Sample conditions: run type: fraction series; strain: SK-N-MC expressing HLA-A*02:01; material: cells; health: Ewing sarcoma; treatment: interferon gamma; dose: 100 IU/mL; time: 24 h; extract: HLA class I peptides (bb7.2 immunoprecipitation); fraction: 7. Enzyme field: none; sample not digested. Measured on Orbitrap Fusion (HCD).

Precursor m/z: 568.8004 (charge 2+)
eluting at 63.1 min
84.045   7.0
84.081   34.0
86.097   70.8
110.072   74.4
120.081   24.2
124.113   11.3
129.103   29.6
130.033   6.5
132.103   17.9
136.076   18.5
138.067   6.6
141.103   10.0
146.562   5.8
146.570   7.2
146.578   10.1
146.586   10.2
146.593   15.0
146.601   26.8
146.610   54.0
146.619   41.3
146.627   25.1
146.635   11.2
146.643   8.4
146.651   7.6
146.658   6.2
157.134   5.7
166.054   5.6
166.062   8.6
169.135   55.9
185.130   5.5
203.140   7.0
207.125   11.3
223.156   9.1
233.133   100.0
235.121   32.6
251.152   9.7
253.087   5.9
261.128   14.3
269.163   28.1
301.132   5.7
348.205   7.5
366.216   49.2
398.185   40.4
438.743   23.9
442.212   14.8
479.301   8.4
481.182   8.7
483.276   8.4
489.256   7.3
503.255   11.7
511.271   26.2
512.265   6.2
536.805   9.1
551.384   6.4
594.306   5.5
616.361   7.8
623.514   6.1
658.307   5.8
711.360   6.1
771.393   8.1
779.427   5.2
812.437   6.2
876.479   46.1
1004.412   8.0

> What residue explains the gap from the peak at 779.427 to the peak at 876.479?
Taking the difference yields 97.052, in agreement with proline (P), residue mass 97.053.

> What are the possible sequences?
* M[+15.9949]LPYHIPHL (very high, 99%)

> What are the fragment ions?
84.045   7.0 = ?
84.081   34.0 = ?
86.097   70.8 = Imm-L/I
110.072   74.4 = Imm-H
120.081   24.2 = ?
124.113   11.3 = ?
129.103   29.6 = ?
130.033   6.5 = ?
132.103   17.9 = y1
136.076   18.5 = Imm-Y
138.067   6.6 = ?
141.103   10.0 = ?
146.562   5.8 = ?
146.570   7.2 = ?
146.578   10.1 = ?
146.586   10.2 = ?
146.593   15.0 = ?
146.601   26.8 = ?
146.610   54.0 = ?
146.619   41.3 = ?
146.627   25.1 = ?
146.635   11.2 = ?
146.643   8.4 = ?
146.651   7.6 = ?
146.658   6.2 = ?
157.134   5.7 = ?
166.054   5.6 = ?
166.062   8.6 = ?
169.135   55.9 = ?
185.130   5.5 = ?
203.140   7.0 = ?
207.125   11.3 = internal PH-CO
223.156   9.1 = ?
233.133   100.0 = a2
235.121   32.6 = internal PH
251.152   9.7 = y2-H2O
253.087   5.9 = ?
261.128   14.3 = b2
269.163   28.1 = y2
301.132   5.7 = internal YH
348.205   7.5 = y3-H2O
366.216   49.2 = y3
398.185   40.4 = internal PYH
438.743   23.9 = y7^2
442.212   14.8 = ?
479.301   8.4 = y4
481.182   8.7 = ?
483.276   8.4 = ?
489.256   7.3 = ?
503.255   11.7 = b8^2
511.271   26.2 = internal LPYH
512.265   6.2 = ?
536.805   9.1 = precursor-CH4SO^2
551.384   6.4 = ?
594.306   5.5 = b5-CH4SO
616.361   7.8 = y5
623.514   6.1 = ?
658.307   5.8 = b5
711.360   6.1 = ?
771.393   8.1 = b6
779.427   5.2 = y6
812.437   6.2 = ?
876.479   46.1 = y7
1004.412   8.0 = ?